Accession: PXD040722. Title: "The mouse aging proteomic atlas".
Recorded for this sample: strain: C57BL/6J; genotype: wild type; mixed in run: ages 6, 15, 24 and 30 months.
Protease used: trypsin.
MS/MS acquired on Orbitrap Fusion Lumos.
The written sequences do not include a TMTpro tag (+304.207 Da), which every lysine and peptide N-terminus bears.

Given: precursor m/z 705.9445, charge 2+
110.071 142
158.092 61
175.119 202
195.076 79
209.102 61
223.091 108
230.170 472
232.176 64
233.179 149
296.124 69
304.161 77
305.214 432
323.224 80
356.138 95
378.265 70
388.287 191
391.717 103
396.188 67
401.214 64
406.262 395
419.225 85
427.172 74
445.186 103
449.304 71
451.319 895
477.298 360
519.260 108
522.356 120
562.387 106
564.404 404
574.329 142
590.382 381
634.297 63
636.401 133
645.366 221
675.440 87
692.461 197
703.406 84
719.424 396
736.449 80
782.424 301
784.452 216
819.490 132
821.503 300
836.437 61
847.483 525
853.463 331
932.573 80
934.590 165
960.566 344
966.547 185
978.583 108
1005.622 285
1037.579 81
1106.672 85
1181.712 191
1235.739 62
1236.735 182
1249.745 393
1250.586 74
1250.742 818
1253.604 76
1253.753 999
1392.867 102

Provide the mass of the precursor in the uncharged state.
1409.874 Da. Working: subtract the proton mass 1.00728 from the m/z, then multiply by 2.

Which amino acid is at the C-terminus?
Lysine, symbol K.

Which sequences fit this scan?
TALEQIK
Reliability: 0.99

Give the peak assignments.
451.319 y1 | 847.483 b5 | 305.214 intact tag | 564.404 y2 | 719.424 b4 | 406.262 b1 | 590.382 b3 | 477.298 b2 | 960.566 b6 | 821.503 y4 | 1005.622 y6 | 692.461 y3 | 934.590 y5 | 819.490 a5 | 562.387 a3 | 675.440 y3-NH3 | 932.573 a6 | 449.304 a2 | 378.265 a1

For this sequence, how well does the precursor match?
Using the theoretical m/z of 705.9442, one obtains an error of +0.4 ppm.